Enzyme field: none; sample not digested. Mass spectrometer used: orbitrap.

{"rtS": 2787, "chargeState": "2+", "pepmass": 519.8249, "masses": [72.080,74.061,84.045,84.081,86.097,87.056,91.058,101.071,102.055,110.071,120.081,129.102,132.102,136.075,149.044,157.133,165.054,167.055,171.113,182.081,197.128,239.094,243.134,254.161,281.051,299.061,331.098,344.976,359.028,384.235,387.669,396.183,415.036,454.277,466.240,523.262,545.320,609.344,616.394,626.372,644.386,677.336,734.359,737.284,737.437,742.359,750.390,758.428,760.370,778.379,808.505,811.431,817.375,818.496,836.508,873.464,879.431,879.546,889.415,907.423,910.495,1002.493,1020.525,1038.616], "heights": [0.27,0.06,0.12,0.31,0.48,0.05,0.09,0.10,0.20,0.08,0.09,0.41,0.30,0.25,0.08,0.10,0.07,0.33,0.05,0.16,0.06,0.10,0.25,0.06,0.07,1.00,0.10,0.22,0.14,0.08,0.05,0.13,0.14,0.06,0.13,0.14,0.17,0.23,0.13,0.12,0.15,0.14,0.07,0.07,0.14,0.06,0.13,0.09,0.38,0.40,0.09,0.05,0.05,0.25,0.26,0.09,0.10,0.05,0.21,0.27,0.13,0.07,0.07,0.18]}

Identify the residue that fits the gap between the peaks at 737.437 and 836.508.
The gap amounts to 99.071; the matching residue is valine (V) at residue mass 99.068.

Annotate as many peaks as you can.
72.080 -> immonium V, 84.045 -> immonium Q-NH3, 84.081 -> immonium K-NH3, 86.097 -> immonium L/I, 101.071 -> immonium Q, 132.102 -> y1+, 384.235 -> b3+, 454.277 -> b9++, 609.344 -> b6+, 737.437 -> b7+, 818.496 -> b8-H2O+, 836.508 -> b8+

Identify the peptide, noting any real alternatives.
RQVPGAKVAL
Confidence in the match: high
Close rivals: none found

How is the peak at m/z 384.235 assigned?
The peak at m/z 384.235 is the ion b3+, which here means the first 3 residues (RQV), charge 1+.

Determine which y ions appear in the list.
y1.

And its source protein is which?
Sterol carrier protein 2 (SCP2, P22307), residues 379 to 388.